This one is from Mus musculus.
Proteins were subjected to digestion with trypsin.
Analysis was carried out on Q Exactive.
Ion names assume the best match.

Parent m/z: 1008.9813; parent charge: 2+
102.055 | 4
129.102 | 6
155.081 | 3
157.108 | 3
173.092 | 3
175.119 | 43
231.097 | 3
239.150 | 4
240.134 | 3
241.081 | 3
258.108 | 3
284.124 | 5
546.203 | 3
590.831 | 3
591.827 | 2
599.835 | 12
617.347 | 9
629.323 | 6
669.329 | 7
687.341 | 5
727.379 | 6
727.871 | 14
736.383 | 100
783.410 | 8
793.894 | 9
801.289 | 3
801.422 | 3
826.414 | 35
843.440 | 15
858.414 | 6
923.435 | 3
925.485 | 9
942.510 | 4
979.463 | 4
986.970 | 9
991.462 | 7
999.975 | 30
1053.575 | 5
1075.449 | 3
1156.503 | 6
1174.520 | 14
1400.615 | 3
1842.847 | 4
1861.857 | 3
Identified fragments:
175.119  y1 +R
617.347  y5
843.440  y7 +PE
942.510  y8 +V
599.835  y10²⁺ +QK
736.383  y13²⁺ +GSE
793.894  y14²⁺ +D
858.414  y15²⁺ +E
173.092  b2 +AT
546.203  b5 +EED
1075.449  b10
1174.520  b11 +V
1400.615  b13 +PE
1842.847  b17
157.108  y1-H2O
826.414  y7-NH3
925.485  y8-NH3
1053.575  y9-NH3
590.831  y10-H2O²⁺
727.379  y13-H2O²⁺
727.871  y13-NH3²⁺
155.081  b2-H2O
284.124  b3-H2O
801.289  b8-H2O
1156.503  b11-H2O
999.975  precursor-H2O²⁺
231.097  int. TE
258.108  int. EQ
669.329  int. PEATNR
102.055  immonium E
Shortlist:
#1 ATEEDGSEQKVPEATNRR: 0.99
Mods: none | Elemental formula: C80H133N27O34 | Calculated mass: 2015.9508 Da | Cleavages seen: 9 of 17 | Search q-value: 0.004 | Protein match: Antithrombin-III (Serpinc1, P32261) | Position in protein: 63-80 | Neutral mass: 2015.948 Da | Stretches of unproven order: A1-T2, G6-E8, Q9-K10, P12-E13, A14-R17